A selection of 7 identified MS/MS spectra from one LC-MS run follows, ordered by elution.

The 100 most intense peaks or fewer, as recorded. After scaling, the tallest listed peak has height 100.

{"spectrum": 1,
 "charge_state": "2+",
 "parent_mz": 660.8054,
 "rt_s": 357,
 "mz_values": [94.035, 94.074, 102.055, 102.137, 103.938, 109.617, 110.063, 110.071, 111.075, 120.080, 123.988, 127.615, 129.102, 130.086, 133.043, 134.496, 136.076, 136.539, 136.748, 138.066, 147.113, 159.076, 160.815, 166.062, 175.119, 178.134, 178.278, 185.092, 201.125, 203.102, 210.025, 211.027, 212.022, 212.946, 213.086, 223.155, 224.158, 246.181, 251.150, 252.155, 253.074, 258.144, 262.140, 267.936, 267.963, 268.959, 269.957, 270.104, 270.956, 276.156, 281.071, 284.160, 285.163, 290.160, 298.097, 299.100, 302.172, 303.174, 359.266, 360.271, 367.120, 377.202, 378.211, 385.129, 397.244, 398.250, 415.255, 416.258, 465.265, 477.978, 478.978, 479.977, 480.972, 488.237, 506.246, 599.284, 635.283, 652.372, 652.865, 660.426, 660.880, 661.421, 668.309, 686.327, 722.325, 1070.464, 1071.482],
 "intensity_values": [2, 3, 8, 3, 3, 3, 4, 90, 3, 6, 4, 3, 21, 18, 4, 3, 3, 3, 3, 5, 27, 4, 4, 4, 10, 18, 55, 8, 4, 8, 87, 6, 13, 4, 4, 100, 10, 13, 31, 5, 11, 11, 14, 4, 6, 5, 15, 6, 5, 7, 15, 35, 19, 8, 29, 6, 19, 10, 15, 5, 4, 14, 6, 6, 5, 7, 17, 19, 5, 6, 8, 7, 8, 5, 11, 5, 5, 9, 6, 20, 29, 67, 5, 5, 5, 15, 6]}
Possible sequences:
  HIGGSFSEETEK | 0.99
Modifications: none | Calculated mass: 1319.5994 Da | Precursor error: -2.4 ppm | Backbone bonds with an ion: 7 of 11 | Protein's organism: Homo sapiens
Marked peaks:
102.055  imm(E)
110.071  imm(H)
111.075  imm(H) 13C
120.080  imm(F)
129.102  y1-18
130.086  y1-17
147.113  y1
223.155  a2
224.158  a2 13C
251.150  b2
252.155  b2 13C
258.144  y2-18
276.156  y2
290.160  b3-18
377.202  y3
488.237  y4-18
506.246  y4
635.283  y5
668.309  b7-18
686.327  b7
722.325  y6
1070.464  y10

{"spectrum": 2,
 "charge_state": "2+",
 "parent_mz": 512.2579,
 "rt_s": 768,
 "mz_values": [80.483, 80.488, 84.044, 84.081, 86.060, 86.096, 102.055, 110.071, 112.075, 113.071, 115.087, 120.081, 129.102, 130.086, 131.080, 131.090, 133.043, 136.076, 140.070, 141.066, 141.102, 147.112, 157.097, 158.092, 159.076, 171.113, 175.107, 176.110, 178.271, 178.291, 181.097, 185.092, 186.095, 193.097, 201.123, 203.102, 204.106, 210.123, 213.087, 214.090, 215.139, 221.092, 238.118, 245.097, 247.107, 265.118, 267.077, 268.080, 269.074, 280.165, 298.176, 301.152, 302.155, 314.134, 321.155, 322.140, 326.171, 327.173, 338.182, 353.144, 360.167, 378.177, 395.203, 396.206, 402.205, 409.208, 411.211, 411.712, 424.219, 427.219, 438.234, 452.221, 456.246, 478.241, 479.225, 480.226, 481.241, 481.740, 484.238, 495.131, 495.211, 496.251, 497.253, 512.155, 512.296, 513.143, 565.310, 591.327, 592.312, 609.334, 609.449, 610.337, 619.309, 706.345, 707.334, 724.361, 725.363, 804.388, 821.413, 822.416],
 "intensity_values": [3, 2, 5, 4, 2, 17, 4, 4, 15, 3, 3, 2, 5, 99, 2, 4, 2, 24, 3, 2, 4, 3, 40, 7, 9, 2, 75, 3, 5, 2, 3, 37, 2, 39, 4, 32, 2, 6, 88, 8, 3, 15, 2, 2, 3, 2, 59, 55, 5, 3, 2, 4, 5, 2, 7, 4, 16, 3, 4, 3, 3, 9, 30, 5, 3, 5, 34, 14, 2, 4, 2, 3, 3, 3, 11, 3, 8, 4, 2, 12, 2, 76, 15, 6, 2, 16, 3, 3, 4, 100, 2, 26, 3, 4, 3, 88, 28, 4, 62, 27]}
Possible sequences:
  TTPDITGYR | 0.99
Modifications: none | Calculated mass: 1022.5033 Da | Precursor error: -2.0 ppm | Backbone bonds with an ion: 6 of 8 | Protein's organism: Homo sapiens
Marked peaks:
86.096  imm(L/I)
131.080  int TG-28
136.076  imm(Y)
141.066  int TG-18
158.092  y1-17
159.076  int TG
175.107  a2
176.110  a2 13C
185.092  b2-18
186.095  b2-18 13C
193.097  int GY-28
203.102  b2
204.106  b2 13C
213.087  int PD
214.090  int PD 13C
215.139  int IT
221.092  int GY
314.134  int TPD
321.155  y2-17
322.140  int TGY
326.171  int PDI
327.173  int PDI 13C
338.182  y2
378.177  y3-17
395.203  y3
396.206  y3 13C
402.205  y7-18^2+
411.211  y7^2+
411.712  y7^2+ 13C
427.219  int TPDI
478.241  y4-18
479.225  y4-17
480.226  y4-17 13C
484.238  int PDITG
496.251  y4
497.253  y4 13C
591.327  y5-18
592.312  y5-17
609.334  y5
610.337  y5 13C
706.345  y6-18
707.334  y6-17
724.361  y6
725.363  y6 13C
804.388  y7-17
821.413  y7
822.416  y7 13C

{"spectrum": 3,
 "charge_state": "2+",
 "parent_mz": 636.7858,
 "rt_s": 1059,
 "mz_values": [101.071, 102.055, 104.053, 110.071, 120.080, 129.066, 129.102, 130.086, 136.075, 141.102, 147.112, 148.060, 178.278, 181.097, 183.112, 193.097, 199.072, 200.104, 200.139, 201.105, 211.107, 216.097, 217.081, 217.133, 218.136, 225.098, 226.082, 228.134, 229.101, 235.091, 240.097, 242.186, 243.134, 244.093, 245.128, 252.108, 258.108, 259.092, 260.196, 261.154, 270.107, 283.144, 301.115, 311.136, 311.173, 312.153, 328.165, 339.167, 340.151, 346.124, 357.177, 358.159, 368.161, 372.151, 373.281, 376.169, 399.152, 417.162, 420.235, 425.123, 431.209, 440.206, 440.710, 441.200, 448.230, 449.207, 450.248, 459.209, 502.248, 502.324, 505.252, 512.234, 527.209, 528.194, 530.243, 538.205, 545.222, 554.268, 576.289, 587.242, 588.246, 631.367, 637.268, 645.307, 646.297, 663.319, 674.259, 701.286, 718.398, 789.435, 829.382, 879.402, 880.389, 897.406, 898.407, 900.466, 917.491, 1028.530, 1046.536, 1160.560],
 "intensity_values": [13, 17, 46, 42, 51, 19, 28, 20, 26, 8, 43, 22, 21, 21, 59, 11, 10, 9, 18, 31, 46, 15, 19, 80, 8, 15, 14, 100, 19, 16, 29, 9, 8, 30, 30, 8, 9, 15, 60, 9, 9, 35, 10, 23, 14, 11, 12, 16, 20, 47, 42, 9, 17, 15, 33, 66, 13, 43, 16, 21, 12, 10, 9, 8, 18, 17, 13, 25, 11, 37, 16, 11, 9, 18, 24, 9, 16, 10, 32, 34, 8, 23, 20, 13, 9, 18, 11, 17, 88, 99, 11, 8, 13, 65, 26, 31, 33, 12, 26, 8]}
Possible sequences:
  MPFPVNHGASSE | 0.99
Modifications: none | Calculated mass: 1271.5605 Da | Precursor error: -2.7 ppm | Backbone bonds with an ion: 6 of 11 | Protein's organism: Homo sapiens
Marked peaks:
102.055  imm(E)
104.053  imm(M)
110.071  imm(H)
120.080  imm(F)
148.060  y1
201.105  a2
216.097  int GAS
217.081  y2-18
229.101  b2
235.091  y2
311.173  int PVN
358.159  b3-18
376.169  b3
440.206  y9-18^2+
440.710  y9-18^2+ 13C
448.230  int PVNH
449.207  y9^2+
505.252  int PVNHG
576.289  int PVNHGA
587.242  y6
588.246  y6 13C
701.286  y7
879.402  y9-18
897.406  y9
898.407  y9 13C

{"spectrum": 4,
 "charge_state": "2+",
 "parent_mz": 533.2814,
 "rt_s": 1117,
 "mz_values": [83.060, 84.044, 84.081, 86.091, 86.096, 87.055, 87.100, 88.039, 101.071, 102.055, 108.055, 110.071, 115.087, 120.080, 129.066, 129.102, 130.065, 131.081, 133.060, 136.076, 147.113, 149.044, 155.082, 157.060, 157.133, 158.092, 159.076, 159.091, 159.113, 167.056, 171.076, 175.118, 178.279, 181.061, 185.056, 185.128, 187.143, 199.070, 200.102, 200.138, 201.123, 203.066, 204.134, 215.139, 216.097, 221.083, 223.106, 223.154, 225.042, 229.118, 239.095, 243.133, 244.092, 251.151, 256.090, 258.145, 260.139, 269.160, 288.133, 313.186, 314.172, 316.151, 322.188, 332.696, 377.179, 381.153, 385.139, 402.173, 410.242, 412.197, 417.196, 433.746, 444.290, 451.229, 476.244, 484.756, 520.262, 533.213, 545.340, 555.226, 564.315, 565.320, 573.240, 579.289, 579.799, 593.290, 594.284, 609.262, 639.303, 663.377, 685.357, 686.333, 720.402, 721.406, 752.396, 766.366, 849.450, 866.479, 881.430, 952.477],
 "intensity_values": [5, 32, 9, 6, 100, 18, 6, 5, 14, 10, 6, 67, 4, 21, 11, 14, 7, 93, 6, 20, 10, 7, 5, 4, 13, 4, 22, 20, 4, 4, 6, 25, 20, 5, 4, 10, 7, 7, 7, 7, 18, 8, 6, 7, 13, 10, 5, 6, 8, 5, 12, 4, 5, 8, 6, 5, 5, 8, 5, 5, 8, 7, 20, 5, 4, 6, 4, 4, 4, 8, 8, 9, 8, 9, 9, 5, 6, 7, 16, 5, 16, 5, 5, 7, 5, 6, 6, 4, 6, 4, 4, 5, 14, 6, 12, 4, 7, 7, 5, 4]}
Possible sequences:
  LAELYVSDR | 0.95
Modifications: none | Calculated mass: 1064.5502 Da | Precursor error: -1.9 ppm | Backbone bonds with an ion: 7 of 8 | Protein's organism: Homo sapiens
Marked peaks:
84.044  imm(E-18)
86.096  imm(L/I)
87.100  imm(L/I) 13C
88.039  imm(D)
102.055  imm(E)
136.076  imm(Y)
157.133  a2
158.092  y1-17
175.118  y1
185.128  b2
314.172  b3
377.179  y3
476.244  y4
639.303  y5
752.396  y6
881.430  y7
952.477  y8

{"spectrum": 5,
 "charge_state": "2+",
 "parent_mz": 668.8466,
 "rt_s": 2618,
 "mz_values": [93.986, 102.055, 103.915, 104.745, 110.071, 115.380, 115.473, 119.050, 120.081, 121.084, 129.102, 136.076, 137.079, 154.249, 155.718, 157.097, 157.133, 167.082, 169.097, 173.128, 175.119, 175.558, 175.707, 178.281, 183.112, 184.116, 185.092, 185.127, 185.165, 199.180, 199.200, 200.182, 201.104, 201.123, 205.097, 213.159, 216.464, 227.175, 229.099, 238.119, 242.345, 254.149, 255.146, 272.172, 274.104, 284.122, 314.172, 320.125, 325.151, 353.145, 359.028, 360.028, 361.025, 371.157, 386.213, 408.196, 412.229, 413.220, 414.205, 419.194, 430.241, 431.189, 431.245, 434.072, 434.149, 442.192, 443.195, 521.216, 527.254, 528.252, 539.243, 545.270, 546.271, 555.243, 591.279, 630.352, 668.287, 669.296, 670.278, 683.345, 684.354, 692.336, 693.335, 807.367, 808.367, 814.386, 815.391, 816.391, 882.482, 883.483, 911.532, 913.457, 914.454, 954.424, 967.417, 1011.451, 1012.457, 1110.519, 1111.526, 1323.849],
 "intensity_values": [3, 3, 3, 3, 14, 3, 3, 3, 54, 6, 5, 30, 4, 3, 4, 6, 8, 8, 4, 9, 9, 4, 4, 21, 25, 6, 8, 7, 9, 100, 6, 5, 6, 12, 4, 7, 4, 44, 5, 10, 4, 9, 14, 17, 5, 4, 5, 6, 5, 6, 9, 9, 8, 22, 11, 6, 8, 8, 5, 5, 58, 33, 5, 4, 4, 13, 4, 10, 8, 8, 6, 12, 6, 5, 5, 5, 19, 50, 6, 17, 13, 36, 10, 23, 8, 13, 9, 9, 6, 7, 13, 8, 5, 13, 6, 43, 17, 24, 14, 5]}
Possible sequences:
  LIVGFDFDGTPR | 0.99
Modifications: none | Calculated mass: 1335.6823 Da | Precursor error: -2.7 ppm | Backbone bonds with an ion: 9 of 11 | Protein's organism: Homo sapiens
Marked peaks:
120.081  imm(F)
121.084  imm(F) 13C
129.102  int VG-28
157.097  int VG
175.119  y1
185.165  int IV-28
199.180  a2
200.182  a2 13C
205.097  int GF
213.159  int IV
227.175  b2
255.146  y2-17
272.172  y2
274.104  int DGT
320.125  int GFD
371.157  int DGTP
412.229  y4-18
413.220  y4-17
419.194  int VGFD
430.241  y4
431.245  y4 13C
527.254  y5-18
545.270  y5
546.271  y5 13C
692.336  y6
693.335  y6 13C
807.367  y7
808.367  y7 13C
954.424  y8
1011.451  y9
1012.457  y9 13C
1110.519  y10
1111.526  y10 13C

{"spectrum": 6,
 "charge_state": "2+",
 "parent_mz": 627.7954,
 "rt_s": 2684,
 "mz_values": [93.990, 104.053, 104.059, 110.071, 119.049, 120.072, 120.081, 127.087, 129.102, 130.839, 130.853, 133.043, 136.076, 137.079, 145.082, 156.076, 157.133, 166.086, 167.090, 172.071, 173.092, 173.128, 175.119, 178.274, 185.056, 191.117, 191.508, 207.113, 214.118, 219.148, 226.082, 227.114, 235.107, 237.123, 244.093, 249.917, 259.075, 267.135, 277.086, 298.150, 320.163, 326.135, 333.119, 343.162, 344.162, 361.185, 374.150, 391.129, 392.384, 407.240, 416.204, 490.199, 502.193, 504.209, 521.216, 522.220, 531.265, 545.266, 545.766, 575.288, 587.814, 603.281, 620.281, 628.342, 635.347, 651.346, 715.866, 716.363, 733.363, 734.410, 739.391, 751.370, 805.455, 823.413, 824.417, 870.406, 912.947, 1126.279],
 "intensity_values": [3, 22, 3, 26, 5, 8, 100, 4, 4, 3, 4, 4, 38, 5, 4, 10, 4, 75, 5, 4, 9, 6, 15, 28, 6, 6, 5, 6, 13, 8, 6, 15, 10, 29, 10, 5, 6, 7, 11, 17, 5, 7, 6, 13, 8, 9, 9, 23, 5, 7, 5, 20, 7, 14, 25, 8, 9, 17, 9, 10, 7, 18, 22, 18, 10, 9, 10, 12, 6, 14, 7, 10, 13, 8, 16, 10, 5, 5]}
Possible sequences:
  VNEM(+15.99)IIGGGMAF | 0.99
Modifications: oxidation on M4 | Calculated mass: 1253.5784 Da | Precursor error: -1.7 ppm | Backbone bonds with an ion: 7 of 11 | Protein's organism: Homo sapiens
Marked peaks:
104.053  imm(M)
120.081  imm(F)
166.086  y1
167.090  y1 13C
172.071  int GGG
214.118  b2
237.123  y2
326.135  b3-17
343.162  b3
391.129  int NEM(+15.99)
490.199  b4
504.209  int NEM(+15.99)I
575.288  a5
603.281  b5
716.363  b6
870.406  b9-17

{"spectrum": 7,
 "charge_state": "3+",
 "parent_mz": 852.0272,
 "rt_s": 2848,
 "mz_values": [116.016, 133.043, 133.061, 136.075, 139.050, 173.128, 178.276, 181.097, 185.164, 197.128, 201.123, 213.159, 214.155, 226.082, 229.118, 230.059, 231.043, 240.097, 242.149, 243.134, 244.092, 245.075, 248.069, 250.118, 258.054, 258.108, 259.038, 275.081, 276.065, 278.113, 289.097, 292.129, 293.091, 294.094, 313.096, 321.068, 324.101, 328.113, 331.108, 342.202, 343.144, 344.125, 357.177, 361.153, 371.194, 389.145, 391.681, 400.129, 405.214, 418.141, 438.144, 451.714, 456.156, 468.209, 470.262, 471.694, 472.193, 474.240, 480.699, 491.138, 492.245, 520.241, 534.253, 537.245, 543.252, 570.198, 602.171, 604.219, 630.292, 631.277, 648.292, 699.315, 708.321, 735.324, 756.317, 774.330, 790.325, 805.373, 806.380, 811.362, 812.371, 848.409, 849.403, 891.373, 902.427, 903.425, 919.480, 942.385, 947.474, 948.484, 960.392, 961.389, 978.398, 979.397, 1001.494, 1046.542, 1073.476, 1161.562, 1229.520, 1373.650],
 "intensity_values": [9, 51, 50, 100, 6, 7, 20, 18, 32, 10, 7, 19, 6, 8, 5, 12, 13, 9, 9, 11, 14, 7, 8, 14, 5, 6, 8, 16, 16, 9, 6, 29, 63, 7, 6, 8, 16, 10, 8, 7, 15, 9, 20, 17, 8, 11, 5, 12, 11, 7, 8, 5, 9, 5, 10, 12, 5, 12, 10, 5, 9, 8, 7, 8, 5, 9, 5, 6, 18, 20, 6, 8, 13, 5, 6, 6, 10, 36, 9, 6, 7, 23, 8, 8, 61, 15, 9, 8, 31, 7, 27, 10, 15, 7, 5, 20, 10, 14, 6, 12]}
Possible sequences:
  IVEQC(+57.02)C(+57.02)TSIC(+57.02)SLYQLENYC(+57.02)N | 0.99
Modifications: carbamidomethylation on C5, carbamidomethylation on C6, carbamidomethylation on C10 and carbamidomethylation on C19 | Calculated mass: 2553.0644 Da | Precursor error: -1.8 ppm | Backbone bonds with an ion: 11 of 19 | Protein's organism: Homo sapiens
Marked peaks:
133.043  imm(C(cam))
133.061  y1
136.075  imm(Y)
185.164  a2
213.159  b2
275.081  y2-18
276.065  y2-17
293.091  y2
294.094  y2 13C
342.202  b3
343.144  int SIC(+57.02)-18
357.177  int VEQ
361.153  int SIC(+57.02)
371.194  int QLE
400.129  int EQC(+57.02)-18
405.214  int LYQ
418.141  int EQC(+57.02)
438.144  y3-18
456.156  y3
470.262  b4
474.240  int IC(+57.02)SL
492.245  int SLYQ
520.241  int LENY
534.253  int YQLE
570.198  y4
630.292  b5
790.325  b6
891.373  b7
960.392  b8-18
961.389  b8-18 13C
978.398  b8
979.397  b8 13C
1073.476  b9-18

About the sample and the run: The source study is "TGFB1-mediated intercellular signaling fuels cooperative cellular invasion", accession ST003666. Sample source (organism): Homo sapiens. Sample conditions: material: conditioned medium; strain: leader subpopulation. Protease for the digest: trypsin. Mass spectrometer: Thermo Orbitrap Fusion Lumos Tribrid. Fragmentation method: HCD.